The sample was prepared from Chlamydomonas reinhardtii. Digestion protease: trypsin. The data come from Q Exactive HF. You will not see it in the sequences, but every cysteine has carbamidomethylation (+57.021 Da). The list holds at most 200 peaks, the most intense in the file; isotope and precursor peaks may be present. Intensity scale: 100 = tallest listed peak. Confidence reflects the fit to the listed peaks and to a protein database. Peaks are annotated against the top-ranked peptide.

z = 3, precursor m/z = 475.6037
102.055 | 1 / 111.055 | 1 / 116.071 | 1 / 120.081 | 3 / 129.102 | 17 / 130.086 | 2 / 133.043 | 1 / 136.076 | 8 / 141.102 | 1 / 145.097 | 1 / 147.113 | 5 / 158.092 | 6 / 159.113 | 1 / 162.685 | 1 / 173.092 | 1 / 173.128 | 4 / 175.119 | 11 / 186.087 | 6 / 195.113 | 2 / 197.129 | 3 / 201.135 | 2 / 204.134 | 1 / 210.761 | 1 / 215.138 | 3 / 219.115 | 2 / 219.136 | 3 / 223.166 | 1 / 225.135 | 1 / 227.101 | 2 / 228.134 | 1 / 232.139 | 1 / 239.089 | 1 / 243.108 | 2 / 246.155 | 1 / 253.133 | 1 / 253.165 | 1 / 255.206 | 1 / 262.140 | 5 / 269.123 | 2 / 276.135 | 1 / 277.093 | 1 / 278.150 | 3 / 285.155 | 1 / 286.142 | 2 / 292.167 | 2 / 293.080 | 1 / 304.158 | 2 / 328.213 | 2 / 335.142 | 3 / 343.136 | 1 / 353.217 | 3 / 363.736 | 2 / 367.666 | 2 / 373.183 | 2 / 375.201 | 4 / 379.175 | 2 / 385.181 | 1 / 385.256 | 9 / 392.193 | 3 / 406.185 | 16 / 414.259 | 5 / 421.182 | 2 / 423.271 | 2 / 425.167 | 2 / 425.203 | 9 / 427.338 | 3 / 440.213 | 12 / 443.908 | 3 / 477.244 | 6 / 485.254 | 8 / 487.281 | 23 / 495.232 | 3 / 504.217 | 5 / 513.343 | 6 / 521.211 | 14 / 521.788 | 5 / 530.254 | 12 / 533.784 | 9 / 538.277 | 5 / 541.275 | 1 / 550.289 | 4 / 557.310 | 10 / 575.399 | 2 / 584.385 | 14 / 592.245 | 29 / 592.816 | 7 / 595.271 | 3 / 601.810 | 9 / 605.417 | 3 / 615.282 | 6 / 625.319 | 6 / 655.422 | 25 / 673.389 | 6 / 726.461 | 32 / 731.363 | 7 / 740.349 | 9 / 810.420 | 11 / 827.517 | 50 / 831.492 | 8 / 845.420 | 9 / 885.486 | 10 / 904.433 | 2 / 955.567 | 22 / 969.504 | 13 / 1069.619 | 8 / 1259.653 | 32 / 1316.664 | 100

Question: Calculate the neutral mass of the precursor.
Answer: M = (m/z − 1.00728) × 3 = 1423.789 Da.

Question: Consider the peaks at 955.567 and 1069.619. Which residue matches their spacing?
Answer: The two peaks differ by 114.052; this matches asparagine (N), residue mass 114.043.

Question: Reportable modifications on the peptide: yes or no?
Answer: Nope.

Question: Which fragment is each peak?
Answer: a2 at 158.092, y1 at 175.119, b2 at 186.087, b3 at 243.108, internal-GLN at 285.155, y6++ at 328.213, y7++ at 363.736, y3 at 385.256, y8++ at 414.259, y4 at 513.343, y5 at 584.385, y6 at 655.422, y7 at 726.461, y8 at 827.517, y10 at 955.567, y11 at 1069.619

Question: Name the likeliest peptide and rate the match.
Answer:
1. NAGLNGATAAAKPLR (99%)